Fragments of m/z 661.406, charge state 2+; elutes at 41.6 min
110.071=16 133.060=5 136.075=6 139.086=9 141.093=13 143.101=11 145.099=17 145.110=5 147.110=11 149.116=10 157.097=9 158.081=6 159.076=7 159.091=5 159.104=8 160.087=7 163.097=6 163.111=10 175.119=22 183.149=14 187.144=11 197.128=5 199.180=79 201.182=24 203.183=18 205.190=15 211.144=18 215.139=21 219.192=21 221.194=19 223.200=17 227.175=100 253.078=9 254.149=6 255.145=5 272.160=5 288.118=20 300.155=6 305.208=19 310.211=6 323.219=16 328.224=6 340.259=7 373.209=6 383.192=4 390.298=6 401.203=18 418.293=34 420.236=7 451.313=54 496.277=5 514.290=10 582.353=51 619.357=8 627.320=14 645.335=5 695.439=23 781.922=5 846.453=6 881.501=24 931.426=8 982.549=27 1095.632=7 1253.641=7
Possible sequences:
1) ILITGEIMK(itraq8) (99%)
Modified residues: an iTRAQ 8-plex tag on K9
Calculated monoisotopic mass: 1320.7994 Da
Matched intensity: 47%
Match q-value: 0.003
Species: Penaeus vannamei
Neutral mass: 1320.797 Da
Order not shown by the fragments: G5-E6
Ion assignments: 451.313 is y1, 582.353 is y2, 695.439 is y3, 881.501 is y5, 982.549 is y6, 1095.632 is y7, 227.175 is b2, 340.259 is b3, 199.180 is a2, 254.149 is int(ITG-H2O), 272.160 is int(ITG), 288.118 is int(TGE), 300.155 is int(GEI), 310.211 is int(LIT-H2O), 328.224 is int(LIT), 401.203 is int(ITGE), 305.208 is intact tag

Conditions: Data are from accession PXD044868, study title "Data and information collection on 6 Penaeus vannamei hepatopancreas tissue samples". The biological source of the sample is Penaeus vannamei. Conditions of this sample: material: hepatopancreas; treatment: white spot syndrome virus infection; time: 12 h post infection. Digested with trypsin. The mass spectrometer used for acquisition was Q Exactive HF.